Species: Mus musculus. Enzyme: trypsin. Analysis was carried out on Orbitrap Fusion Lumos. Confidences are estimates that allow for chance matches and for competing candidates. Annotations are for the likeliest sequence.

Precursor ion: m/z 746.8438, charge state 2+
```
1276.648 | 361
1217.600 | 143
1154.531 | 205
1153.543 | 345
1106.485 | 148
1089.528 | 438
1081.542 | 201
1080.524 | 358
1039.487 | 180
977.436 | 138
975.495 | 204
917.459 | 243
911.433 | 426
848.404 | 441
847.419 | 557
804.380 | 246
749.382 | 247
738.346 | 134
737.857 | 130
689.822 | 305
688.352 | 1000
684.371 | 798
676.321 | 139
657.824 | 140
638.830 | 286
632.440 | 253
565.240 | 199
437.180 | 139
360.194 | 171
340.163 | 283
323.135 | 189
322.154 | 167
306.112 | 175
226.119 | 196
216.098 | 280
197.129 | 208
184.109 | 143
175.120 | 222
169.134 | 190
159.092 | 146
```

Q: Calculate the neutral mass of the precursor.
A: 1491.673 Da, calculated as (m/z − 1.00728) × 2.

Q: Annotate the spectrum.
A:
| m/z | ion |
|---|---|
| 175.120 | y(1) +R |
| 322.154 | y(2) +M[+15.9949] |
| 911.433 | y(7) |
| 1039.487 | y(8) +Q |
| 1153.543 | y(9) +N |
| 689.822 | y(11) 2+ +PQ |
| 340.163 | b(3) +NPQ |
| 684.371 | y(6)-CH4SO |
| 975.495 | y(8)-CH4SO |
| 1217.600 | y(10)-CH4SO |
| 657.824 | y(11)-CH4SO 2+ |
| 323.135 | b(3)-NH3 |
| 437.180 | b(4)-NH3 |
| 565.240 | b(5)-NH3 |
| 1154.531 | b(10)-NH3 |
| 184.109 | a(2) |
| 738.346 | precursor-NH3 2+ |

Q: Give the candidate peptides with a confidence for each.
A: NPQNQYPSELM[+15.9949]R
Certainty: secure, 99%

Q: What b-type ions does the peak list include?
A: b3.

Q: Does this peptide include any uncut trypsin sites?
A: No, none.

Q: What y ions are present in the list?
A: y1, y2, y7, y8, y9 and y11.